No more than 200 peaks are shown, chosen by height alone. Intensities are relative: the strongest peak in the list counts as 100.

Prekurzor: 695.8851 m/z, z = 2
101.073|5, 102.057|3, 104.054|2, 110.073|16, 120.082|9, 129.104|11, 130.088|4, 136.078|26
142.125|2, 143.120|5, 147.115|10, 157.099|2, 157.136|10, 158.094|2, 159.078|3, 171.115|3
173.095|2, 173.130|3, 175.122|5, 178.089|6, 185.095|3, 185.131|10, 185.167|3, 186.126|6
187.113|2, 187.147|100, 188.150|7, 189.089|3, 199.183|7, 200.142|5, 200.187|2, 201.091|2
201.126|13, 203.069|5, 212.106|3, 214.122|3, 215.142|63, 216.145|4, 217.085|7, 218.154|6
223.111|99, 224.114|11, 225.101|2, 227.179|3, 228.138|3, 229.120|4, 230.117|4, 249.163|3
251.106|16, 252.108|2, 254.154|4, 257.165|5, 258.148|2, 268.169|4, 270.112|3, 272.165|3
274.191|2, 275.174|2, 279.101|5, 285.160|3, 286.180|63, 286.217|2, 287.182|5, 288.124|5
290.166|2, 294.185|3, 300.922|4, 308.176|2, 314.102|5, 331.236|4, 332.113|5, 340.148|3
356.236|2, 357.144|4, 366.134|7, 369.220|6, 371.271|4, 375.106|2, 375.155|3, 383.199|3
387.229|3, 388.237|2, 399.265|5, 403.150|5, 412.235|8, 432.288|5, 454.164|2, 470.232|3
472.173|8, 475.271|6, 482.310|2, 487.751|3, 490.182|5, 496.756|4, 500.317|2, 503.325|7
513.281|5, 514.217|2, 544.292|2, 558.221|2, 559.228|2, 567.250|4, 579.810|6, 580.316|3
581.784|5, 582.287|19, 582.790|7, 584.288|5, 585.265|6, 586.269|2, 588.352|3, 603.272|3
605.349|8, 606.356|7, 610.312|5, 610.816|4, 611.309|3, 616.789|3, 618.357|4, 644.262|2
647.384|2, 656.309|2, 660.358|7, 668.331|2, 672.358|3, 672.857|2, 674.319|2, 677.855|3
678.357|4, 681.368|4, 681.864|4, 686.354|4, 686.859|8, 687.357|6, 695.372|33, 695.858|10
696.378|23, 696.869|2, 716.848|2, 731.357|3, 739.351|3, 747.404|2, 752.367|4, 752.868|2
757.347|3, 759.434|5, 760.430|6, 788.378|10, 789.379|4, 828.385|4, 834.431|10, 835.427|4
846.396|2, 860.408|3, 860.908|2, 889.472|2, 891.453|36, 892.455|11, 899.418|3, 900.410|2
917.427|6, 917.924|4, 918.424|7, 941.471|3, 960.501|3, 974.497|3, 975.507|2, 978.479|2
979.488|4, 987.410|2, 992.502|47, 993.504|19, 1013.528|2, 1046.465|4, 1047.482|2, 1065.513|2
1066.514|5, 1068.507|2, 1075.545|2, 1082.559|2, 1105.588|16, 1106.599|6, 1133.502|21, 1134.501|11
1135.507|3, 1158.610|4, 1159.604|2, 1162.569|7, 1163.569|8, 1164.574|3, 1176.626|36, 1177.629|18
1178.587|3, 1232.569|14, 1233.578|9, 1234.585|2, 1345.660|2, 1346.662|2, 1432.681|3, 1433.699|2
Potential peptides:
1. TIALTGSEDATLAK - 99%
PTMs: none | Calculated monoisotopic mass: 1389.7351 Da | Share of listed intensity explained: 44% | Bonds covered: 12 of 13 | Source protein: Arabinose 5-phosphate isomerase (C122C_1178, A0A9Q3SYP3) | Position in protein: 121-134 | Organism: Leuconostoc gasicomitatum | Observed mass: 1389.756 Da | Order taken from the database: T1-I2
Annotation: 147.12 y(1), 218.15 y(2), 331.24 y(3), 432.29 y(4), 503.33 y(5), 618.36 y(6), 747.40 y(7), 834.43 y(8), 891.45 y(9), 992.50 y(10), 496.76 y(10)(2+), 1105.59 y(11), 1176.63 y(12), 215.14 b(2), 286.18 b(3), 399.27 b(4), 500.32 b(5), 129.10 y(1)-H2O, 130.09 y(1)-NH3, 200.14 y(2)-H2O, 201.13 y(2)-NH3, 974.50 y(10)-H2O, 487.75 y(10)-H2O(2+), 544.29 y(11)-H2O(2+), 1158.61 y(12)-H2O, 579.81 y(12)-H2O(2+), 268.17 b(3)-H2O, 941.47 b(10)-H2O, 187.15 a(2), 371.27 a(4), 157.14 int IA-CO, 159.08 int TG, 173.10 int AT, 185.13 int IA, 189.09 int SE-CO, 217.09 int SE, 254.15 int LTG-H2O, 270.11 int DAT-H2O, 272.17 int LTG, 288.12 int DAT, 314.10 int SED-H2O, 332.11 int SED, 375.16 int TGSE, 403.15 int SEDA, 102.06 imm. E, 188.15 a(2)+i, 216.15 b(2)+i, 287.18 b(3)+i, 580.32 y(12)-H2O(2+)+i, 892.46 y(9)+i, 975.51 y(10)-H2O+i, 993.50 y(10)+i, 1106.60 y(11)+i, 1159.60 y(12)-H2O+i, 1177.63 y(12)+i
Probably co-isolated: SYDSEASIVSEEGFGDHQK [z=3] - 251.11 b(2), 275.17 y(2), 366.13 b(3), 412.24 y(3), 584.29 y(5), 731.36 y(6), 788.38 y(7), 917.43 y(8), 1046.47 y(9), 1133.50 y(10), 1232.57 y(11), 1345.66 y(12), 1432.68 y(13)

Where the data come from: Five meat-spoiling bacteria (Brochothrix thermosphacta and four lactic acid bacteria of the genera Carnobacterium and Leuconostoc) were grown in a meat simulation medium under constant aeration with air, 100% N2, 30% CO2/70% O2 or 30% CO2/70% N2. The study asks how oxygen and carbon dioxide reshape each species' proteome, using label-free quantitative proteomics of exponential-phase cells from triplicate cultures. Sample conditions: material: bacterial cells; medium: meat simulation medium; time: exponential growth phase. Protein cleavage by trypsin. Instrument: Q Exactive HF-X; fragmentation: HCD.